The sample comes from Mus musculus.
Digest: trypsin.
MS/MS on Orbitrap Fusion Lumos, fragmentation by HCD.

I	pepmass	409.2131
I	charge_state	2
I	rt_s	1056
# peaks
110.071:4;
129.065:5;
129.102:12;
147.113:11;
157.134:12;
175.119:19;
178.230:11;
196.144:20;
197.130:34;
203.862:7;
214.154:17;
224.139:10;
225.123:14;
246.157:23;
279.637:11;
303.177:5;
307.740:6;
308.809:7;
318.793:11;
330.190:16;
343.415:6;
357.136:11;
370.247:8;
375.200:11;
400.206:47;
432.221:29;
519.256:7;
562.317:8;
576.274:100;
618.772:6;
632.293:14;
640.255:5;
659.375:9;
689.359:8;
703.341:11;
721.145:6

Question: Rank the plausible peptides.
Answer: QLGSGEAR (99%)

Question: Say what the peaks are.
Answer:
y6 576.27
p-H2O++ 400.21
y4 432.22
y2 246.16
y1 175.12
a2 214.15
b2-NH3 225.12
y6-H2O++ 279.64
y3 375.20
b2-H2O 224.14
y7 689.36
y5 519.26

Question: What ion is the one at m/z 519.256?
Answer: m/z 519.256 is identified as y5, representing the last 5 residues (SGEAR), charge 1+.

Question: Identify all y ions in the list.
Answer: y1, y2, y3, y4, y5, y6 and y7.

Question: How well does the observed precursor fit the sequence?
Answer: Calculation gives m/z 409.2118, hence an error of +3.3 ppm.